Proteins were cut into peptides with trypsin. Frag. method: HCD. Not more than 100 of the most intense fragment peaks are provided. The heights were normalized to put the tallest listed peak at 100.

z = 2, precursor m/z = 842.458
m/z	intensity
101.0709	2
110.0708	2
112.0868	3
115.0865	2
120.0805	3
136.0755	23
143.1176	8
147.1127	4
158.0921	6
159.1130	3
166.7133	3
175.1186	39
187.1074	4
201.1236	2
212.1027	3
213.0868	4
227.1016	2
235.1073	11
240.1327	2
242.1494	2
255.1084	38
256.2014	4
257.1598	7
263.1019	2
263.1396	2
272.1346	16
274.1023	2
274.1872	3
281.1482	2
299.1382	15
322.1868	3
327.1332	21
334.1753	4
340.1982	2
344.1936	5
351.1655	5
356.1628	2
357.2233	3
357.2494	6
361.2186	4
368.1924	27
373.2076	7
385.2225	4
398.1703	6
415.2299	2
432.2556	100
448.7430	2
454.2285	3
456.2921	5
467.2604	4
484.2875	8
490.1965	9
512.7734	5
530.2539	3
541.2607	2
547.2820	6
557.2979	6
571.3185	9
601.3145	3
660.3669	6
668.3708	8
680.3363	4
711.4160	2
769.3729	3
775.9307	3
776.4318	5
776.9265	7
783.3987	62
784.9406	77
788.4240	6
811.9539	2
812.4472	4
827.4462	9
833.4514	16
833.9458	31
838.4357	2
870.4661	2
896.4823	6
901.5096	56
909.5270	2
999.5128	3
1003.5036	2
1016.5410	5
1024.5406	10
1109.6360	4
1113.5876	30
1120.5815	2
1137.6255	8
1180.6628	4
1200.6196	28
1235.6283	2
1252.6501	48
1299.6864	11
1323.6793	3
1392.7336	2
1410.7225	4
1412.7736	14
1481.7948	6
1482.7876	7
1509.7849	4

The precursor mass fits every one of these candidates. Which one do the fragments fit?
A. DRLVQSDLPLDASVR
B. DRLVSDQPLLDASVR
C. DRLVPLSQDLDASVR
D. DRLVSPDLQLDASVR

D
Matched b and y ions stand at 20 for A, 23 for B, 21 for C and 30 for D.

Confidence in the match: secure, 99%
Assigned peaks: immonium Q at 101.0709, immonium R-NH3 at 112.0868, y1-NH3 at 158.0921, int. VS-CO at 159.1130, y1 at 175.1186, int. VS at 187.1074, int. PD at 213.0868, int. LQ at 242.1494, b2-NH3 at 255.1084, y2-NH3 at 257.1598, b2 at 272.1346, int. DAS at 274.1023, y2 at 274.1872, y3-NH3 at 344.1936, a3 at 357.2233, y3 at 361.2186, b3-NH3 at 368.1924, b3 at 385.2225, y4-NH3 at 415.2299, y4 at 432.2556, b8++ at 448.7430, int. PDLQ at 454.2285, a4 at 456.2921, b4-NH3 at 467.2604, b4 at 484.2875, b9++ at 512.7734, y5-NH3 at 530.2539, y5 at 547.2820, y10++ at 557.2979, b5 at 571.3185, y6 at 660.3669, b6 at 668.3708, y14-H2O++ at 775.9307, y14-NH3++ at 776.4318, y14-NH3++ isotope at 776.9265, b7 at 783.3987, y14++ at 784.9406, y7 at 788.4240, precursor-H2O++ at 833.4514, precursor-NH3++ at 833.9458, b8 at 896.4823, y8 at 901.5096, y9-NH3 at 999.5128, y9 at 1016.5410, b9 at 1024.5406, a10 at 1109.6360, y10 at 1113.5876, b10 at 1137.6255, y11 at 1200.6196, b11-NH3 at 1235.6283, b11 at 1252.6501, y12 at 1299.6864, b12 at 1323.6793, b13 at 1410.7225, y13 at 1412.7736, a14 at 1481.7948, a14 isotope at 1482.7876, b14 at 1509.7849